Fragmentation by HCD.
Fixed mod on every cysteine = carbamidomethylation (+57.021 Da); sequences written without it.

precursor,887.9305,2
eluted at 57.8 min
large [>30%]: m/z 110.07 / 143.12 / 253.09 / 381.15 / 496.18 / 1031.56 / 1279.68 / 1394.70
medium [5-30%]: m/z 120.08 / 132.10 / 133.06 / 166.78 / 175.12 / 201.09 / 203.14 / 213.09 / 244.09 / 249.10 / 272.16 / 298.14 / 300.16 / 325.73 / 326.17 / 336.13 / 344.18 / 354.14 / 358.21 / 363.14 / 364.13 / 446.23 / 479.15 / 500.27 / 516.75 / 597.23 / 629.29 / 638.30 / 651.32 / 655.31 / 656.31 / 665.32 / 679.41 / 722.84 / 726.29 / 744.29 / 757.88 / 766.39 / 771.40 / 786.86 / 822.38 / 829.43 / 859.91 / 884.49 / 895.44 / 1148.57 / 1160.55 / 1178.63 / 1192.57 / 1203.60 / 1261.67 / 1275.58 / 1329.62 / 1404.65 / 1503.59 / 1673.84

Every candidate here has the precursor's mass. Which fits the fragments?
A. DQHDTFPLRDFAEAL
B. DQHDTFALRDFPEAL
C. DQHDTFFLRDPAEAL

Which one? C, DQHDTFFLRDPAEAL.

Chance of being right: 99%
Assigned peaks: [(110.07, "imm. H"), (120.08, "imm. F"), (132.10, "y1"), (201.09, "internal-AE"), (203.14, "y2"), (213.09, "internal-DP"), (244.09, "b2"), (253.09, "internal-HD"), (298.14, "internal-PAE"), (336.13, "internal-HDT-H2O"), (354.14, "internal-HDT"), (363.14, "b3-H2O"), (364.13, "b3-NH3"), (381.15, "b3"), (496.18, "b4"), (500.27, "y5"), (597.23, "b5"), (629.29, "b10-H2O^2+"), (638.30, "b10^2+"), (726.29, "b6-H2O"), (744.29, "b6"), (766.39, "y13^2+"), (771.40, "y7"), (786.86, "b13^2+"), (822.38, "b14^2+"), (884.49, "y8"), (1031.56, "y9"), (1160.55, "b9"), (1178.63, "y10"), (1261.67, "y11-H2O"), (1275.58, "b10"), (1279.68, "y11"), (1394.70, "y12")]